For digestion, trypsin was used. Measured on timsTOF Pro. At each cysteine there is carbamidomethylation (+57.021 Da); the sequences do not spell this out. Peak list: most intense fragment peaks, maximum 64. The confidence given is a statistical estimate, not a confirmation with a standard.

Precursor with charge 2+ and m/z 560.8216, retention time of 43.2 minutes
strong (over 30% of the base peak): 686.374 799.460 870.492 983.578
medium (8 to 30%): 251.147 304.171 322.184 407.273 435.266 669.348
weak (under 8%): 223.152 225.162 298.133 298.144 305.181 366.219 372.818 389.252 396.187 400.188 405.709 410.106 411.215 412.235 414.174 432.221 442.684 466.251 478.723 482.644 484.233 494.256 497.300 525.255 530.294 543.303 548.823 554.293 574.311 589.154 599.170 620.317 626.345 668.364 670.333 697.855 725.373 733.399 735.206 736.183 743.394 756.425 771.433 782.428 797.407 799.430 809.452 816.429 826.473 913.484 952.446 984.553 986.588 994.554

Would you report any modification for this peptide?
No modification to report.

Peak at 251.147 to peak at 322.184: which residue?
The residue matching the gap of 71.037 is alanine (A), residue mass 71.037.

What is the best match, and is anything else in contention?
  HLAIPAEITR (confidence 99%)

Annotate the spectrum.
389.252 -> y3 | 686.374 -> y6 | 799.460 -> y7 | 870.492 -> y8 | 983.578 -> y9 | 251.147 -> b2 | 322.184 -> b3 | 435.266 -> b4 | 668.364 -> y6-H2O | 669.348 -> y6-NH3 | 782.428 -> y7-NH3 | 304.171 -> b3-H2O | 223.152 -> a2 | 407.273 -> a4

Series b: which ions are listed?
b2, b3 and b4.

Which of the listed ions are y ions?
y3, y6, y7, y8 and y9.

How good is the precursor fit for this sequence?
Since the calculated m/z is 560.8273, the error works out to -10.2 ppm.